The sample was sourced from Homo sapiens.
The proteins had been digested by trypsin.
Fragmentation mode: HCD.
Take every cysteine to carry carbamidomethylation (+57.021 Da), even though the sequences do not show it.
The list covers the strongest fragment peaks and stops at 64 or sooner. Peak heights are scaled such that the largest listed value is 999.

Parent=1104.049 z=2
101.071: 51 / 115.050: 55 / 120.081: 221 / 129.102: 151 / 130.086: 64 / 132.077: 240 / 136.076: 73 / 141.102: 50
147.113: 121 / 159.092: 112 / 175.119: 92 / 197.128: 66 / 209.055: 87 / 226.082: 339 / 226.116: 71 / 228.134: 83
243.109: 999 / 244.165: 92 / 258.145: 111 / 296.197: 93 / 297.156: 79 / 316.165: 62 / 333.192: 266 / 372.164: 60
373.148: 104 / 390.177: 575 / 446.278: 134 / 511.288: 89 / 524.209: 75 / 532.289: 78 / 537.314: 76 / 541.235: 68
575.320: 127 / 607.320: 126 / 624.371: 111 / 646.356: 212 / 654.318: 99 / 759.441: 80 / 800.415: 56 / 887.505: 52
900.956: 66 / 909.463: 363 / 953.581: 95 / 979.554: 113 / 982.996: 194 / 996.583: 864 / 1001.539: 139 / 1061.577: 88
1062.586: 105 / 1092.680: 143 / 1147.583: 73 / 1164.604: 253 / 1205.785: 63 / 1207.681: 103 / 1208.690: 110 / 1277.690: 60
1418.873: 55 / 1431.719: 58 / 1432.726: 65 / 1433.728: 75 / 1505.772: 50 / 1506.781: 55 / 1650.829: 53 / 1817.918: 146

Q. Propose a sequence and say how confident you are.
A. NQFPAGSNNIYNQIAELWK, 99%

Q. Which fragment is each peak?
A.
mz,ion
101.071,imm Q
120.081,imm F
129.102,y1-H2O+
130.086,y1-NH3+
136.076,imm Y
147.113,y1+
159.092,imm W
226.082,b2-NH3+
226.116,int PAG
228.134,int NI
243.109,b2+
316.165,y2-NH3+
333.192,y2+
372.164,b3-H2O+
373.148,b3-NH3+
390.177,b3+
446.278,y3+
541.235,b5-NH3+
575.320,y4+
646.356,y5+
759.441,y6+
887.505,y7+
900.956,y16-NH3++
909.463,y16++
982.996,y17++
1001.539,y8+
1147.583,y9-NH3+
1164.604,y9+
1277.690,y10+
1505.772,y12+
1506.781,y12+ isotope
1817.918,y16+

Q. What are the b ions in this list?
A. b2 and b3.